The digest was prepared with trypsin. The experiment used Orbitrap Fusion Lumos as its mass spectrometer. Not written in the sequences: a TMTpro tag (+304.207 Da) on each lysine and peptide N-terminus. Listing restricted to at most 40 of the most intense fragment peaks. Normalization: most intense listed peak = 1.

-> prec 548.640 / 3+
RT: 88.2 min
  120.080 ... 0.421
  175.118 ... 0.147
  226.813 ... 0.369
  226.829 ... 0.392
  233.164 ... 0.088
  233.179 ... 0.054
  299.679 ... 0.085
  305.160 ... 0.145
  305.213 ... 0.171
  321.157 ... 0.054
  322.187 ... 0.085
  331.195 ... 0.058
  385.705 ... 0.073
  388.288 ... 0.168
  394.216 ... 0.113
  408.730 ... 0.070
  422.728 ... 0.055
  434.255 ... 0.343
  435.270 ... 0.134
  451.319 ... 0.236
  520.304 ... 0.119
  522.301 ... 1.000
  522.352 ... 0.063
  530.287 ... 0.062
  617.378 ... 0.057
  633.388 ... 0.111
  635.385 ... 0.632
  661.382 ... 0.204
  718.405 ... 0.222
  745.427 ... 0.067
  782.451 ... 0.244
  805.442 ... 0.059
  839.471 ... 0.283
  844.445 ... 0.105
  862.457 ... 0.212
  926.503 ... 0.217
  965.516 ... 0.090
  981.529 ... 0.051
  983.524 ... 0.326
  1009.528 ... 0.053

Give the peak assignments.
175.12: y1 +R, 322.19: y2 +F, 435.27: y3 +L, 522.30: y4 +S, 635.39: y5 +I, 782.45: y6 +F, 839.47: y7 +G, 926.50: y8 +S, 983.52: y9 +G, 434.26: b1 +E, 661.38: b3 +NL, 718.41: b4 +G, 805.44: b5 +S, 862.46: b6 +G, 1009.53: b7 +F, 305.16: y2-NH3, 617.38: y5-H2O, 965.52: y9-H2O, 530.29: b2-H2O, 844.45: b6-H2O, 520.30: a2, 633.39: a3, 981.53: a7, 120.08: Imm-F, 305.21: intact tag

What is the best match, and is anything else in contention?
{"ENLGSGFISLFR": "secure"}

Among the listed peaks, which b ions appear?
b1, b3, b4, b5, b6 and b7.

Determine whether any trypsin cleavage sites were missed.
Missed cleavages: none.

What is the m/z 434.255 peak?
That's b1 at m/z 434.255, in other words the first residue (E), charge 1+.

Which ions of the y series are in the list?
y1, y2, y3, y4, y5, y6, y7, y8 and y9.